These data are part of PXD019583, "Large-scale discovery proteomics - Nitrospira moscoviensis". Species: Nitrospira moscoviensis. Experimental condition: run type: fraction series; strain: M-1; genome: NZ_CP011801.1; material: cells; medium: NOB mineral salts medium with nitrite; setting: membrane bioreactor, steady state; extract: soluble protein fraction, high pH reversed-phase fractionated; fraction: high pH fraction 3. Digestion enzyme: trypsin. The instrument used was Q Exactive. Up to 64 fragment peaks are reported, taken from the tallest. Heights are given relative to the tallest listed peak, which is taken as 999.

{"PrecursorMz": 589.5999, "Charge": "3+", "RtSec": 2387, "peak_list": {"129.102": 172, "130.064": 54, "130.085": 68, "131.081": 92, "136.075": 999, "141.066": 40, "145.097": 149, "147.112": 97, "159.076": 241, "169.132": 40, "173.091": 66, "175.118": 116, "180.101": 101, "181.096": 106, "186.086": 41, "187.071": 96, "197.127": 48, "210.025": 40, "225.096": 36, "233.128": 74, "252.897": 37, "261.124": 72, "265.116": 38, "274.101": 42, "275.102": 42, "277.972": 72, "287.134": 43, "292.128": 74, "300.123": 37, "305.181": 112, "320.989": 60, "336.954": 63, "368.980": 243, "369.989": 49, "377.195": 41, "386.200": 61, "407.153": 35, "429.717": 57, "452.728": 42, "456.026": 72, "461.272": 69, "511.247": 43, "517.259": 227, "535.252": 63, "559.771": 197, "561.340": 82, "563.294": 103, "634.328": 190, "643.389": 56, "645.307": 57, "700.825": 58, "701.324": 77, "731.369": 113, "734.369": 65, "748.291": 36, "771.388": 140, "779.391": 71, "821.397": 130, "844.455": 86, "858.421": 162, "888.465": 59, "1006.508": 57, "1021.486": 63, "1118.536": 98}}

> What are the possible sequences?
DAYQGNPYSHASVMAR [99%]

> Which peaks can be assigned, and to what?
136.075	Imm-Y
159.076	a2
559.771	y10(2+)
634.328	y6
858.421	y8
771.388	y7
175.118	y1
563.294	y5
1118.536	y10
187.071	b2
701.324	y13-NH3(2+) isotope
233.128	int PY-CO
292.128	int YQ
261.124	int PY
1021.486	y9
386.200	y7(2+)
700.825	y13-NH3(2+)
645.307	y12(2+)
429.717	y8(2+)
511.247	y9(2+)
186.086	int QG
377.195	y3
225.096	int SH
Apparently also in the isolation window: TAGGIYVPDSAK, charge 2, m/z 589.80; its peaks: y1 147.112, b2 173.091, b4 287.134, y3 305.181, y5 517.259, y7 779.391